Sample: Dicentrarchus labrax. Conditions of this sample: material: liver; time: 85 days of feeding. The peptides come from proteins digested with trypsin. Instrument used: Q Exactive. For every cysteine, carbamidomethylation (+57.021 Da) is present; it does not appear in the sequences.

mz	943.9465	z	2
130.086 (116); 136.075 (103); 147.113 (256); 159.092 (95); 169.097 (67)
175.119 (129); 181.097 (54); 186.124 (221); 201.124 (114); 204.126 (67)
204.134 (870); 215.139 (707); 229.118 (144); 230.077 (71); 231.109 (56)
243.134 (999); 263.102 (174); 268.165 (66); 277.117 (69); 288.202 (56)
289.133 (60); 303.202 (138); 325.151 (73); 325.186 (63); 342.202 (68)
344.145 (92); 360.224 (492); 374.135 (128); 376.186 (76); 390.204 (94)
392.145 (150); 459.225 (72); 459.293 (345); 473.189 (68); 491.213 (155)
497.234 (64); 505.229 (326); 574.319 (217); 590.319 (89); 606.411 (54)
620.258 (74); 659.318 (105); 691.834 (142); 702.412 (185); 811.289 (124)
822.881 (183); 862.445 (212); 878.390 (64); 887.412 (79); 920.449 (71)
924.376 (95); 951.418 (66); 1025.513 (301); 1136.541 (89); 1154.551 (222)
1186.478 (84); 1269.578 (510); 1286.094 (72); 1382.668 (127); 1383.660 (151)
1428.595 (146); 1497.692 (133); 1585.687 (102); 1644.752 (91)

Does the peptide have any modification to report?
Negative.

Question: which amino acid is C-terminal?
K = lysine.

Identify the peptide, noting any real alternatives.
IEFDLDEYCKDVGVGK 99%

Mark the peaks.
130.09: y1-NH3
136.08: imm. Y
147.11: y1
186.12: y2-H2O
201.12: internal-DL-CO
204.13: y2
215.14: a2
229.12: internal-DL
243.13: b2
263.10: internal-FD
277.12: internal-EF
289.13: internal-CK
303.20: y3
344.15: internal-DLD
360.22: y4
374.14: internal-EFD-H2O
376.19: internal-FDL
390.20: b3
392.15: internal-EFD
459.29: y5
473.19: internal-DLDE
491.21: internal-FDLD
505.23: b4
574.32: y6
691.83: y12++
702.41: y7
822.88: y14++
862.45: y8
878.39: y15-H2O++
887.41: y15++
1025.51: y9
1136.54: y10-H2O
1154.55: y10
1269.58: y11
1382.67: y12
1428.60: b11
1497.69: y13
1644.75: y14